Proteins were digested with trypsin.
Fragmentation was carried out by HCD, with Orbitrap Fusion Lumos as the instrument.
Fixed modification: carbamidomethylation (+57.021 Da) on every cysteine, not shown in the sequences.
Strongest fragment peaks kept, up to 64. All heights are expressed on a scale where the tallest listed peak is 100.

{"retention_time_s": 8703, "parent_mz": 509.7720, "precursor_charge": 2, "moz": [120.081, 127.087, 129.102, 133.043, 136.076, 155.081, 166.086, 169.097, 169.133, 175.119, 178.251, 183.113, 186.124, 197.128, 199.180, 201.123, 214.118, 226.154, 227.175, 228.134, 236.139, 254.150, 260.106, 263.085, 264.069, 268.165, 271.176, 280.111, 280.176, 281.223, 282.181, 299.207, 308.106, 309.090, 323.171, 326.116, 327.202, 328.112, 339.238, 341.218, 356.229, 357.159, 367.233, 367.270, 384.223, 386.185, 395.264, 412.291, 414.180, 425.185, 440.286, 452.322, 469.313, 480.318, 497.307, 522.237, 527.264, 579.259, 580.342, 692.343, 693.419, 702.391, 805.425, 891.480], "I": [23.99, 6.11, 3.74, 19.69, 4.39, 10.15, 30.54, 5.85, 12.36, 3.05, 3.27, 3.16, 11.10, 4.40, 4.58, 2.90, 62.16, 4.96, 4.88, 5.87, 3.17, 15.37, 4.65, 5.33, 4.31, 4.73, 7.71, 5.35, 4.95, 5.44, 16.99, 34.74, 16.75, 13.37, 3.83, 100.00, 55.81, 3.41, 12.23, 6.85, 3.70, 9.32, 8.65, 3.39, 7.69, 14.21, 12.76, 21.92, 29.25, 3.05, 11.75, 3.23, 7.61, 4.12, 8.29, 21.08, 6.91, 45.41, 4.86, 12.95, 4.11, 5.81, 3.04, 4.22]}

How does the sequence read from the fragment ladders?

A neutral mass of 1017.529 Da follows from the precursor at m/z 509.7720 with charge 2+.

From a start of water plus a proton (19.018), the y ions read from the C-terminal end:
y1 166.086: +147.068 = F
y2 326.116: +160.030 = C(+57.02)
y3 425.185: +99.069 = V
y4 522.237: +97.052 = P
y5 579.259: +57.022 = G
y6 692.343: +113.084 = L/I
y7 805.425: +113.082 = L/I
Subtract the last y ion from the whole peptide (MH+): 213.11 = tentatively G + R, or N + V, order unknown

b fragments, read from the N-terminus, starting with one proton (1.007):
b? 214.118: +213.111 = tentatively G + R, or N + V, order unknown
b? 327.202: +113.084 = L/I
b? 440.286: +113.084 = L/I
b? 497.307: +57.021 = G

The steps fix <gap 213.111>LLGPVCF, where a mass stands for residues that they leave open. Mass does not tell L from I, so L stands for either.

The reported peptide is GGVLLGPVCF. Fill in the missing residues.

213.111 = GGV (calculated 213.111)
Its calculated mass is 1017.532 Da, and the precursor gives 1017.529.

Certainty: firm, 99%
Marked peaks:
ion	m/z
y1	166.086
y2	326.116
y3	425.185
y4	522.237
y5	579.259
y6	692.343
y7	805.425
b3	214.118
b4	327.202
b5	440.286
b6	497.307
y2-H2O	308.106
a3	186.124
a4	299.207
a5	412.291
a6	469.313
int GP-CO	127.087
int GP	155.081
int PV-CO	169.133
int PV	197.128
int LL-CO	199.180
int LL	227.175
int GPV	254.150
int VC	260.106
int LGP	268.165
int PVC	357.159
int LGPV	367.233
int GPVC	414.180
imm(F)	120.081
imm(C(cam))	133.043